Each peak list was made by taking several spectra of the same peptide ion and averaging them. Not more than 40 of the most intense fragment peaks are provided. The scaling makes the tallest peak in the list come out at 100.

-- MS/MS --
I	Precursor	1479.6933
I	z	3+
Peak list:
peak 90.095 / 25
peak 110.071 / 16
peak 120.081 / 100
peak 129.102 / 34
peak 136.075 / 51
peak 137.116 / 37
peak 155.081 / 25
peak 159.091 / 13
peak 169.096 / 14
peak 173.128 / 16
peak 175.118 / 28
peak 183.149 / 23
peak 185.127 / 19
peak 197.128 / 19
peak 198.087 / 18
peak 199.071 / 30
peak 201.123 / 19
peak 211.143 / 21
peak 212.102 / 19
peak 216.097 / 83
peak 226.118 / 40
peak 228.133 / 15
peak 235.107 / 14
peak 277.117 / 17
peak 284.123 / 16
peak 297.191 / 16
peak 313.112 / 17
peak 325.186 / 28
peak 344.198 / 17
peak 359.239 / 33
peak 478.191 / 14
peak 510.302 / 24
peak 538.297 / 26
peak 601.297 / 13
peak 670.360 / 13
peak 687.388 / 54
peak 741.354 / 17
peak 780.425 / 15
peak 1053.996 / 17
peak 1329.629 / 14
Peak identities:
175.118 → y1 +R
359.239 → y3 +AL
687.388 → y6 +GRD
344.198 → y6++
1053.996 → y21++
216.097 → b2 +NT
478.191 → b4 +DF
670.360 → y6-NH3
198.087 → b2-H2O
199.071 → b2-NH3
313.112 → b3-H2O
173.128 → internal VT-CO
185.127 → internal AL
201.123 → internal VT
212.102 → internal NP
228.133 → internal VQ
120.081 → F immonium
136.075 → Y immonium
Assignment: NTDFFGLVDGLN[Deamidated]FAVQYQGKN[Deamidated]GNPSGEGFTSGVTNN[Deamidated]GRDALR (45%); or NTDFFGLVDGLNFAVQYQGKN[Deamidated]GNPSGEGFTSGVTN[Deamidated]N[Deamidated]GRDALR (10%)
Same sequence; the site is what is uncertain.

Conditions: Origin (species): Escherichia coli. Fragmentation = HCD.